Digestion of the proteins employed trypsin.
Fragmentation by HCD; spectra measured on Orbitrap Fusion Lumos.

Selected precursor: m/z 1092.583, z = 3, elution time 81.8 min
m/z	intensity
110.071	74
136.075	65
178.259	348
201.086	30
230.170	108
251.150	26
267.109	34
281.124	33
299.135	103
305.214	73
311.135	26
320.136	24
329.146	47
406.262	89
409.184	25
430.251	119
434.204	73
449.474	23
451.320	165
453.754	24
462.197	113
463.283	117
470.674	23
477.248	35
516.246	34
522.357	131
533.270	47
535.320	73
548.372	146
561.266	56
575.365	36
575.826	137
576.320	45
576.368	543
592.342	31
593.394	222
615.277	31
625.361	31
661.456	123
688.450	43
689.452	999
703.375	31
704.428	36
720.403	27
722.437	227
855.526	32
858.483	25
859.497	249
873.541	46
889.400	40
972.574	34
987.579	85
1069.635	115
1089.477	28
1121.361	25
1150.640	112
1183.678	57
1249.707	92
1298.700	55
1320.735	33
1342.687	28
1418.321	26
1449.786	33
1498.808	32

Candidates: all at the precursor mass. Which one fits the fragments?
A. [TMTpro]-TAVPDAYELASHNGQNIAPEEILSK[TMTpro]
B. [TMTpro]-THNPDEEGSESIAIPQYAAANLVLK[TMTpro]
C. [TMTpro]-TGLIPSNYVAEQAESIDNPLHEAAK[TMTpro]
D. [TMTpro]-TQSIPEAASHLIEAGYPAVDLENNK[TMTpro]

Which one? C, [TMTpro]-TGLIPSNYVAEQAESIDNPLHEAAK[TMTpro]. A count of matched b and y ions gives 4 for A, 2 for B, 22 for C and 3 for D.

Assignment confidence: confident, 99%
Marked peaks: 451.320 y1, 522.357 y2, 593.394 y3, 722.437 y4, 859.497 y5, 430.251 y5^2, 972.574 y6, 1069.635 y7, 535.320 y7^2, 1183.678 y8, 592.342 y8^2, 1298.700 y9, 1498.808 y11, 406.262 b1, 463.283 b2, 576.368 b3, 689.452 b4, 873.541 b6, 987.579 b7, 1150.640 b8, 1249.707 b9, 1449.786 b11, 704.428 y4-18, 855.526 b6-18, 548.372 a3, 661.456 a4, 201.086 internal-AE, 251.150 internal-LH, 267.109 internal-HE, 281.124 internal-PSN-18, 299.135 internal-PSN, 311.135 internal-AEQ-18, 329.146 internal-AEQ, 409.184 internal-HEAA, 462.197 internal-PSNY, 477.248 internal-PLHE, 561.266 internal-PSNYV, 110.071 imm. H, 136.075 imm. Y, 305.214 whole tag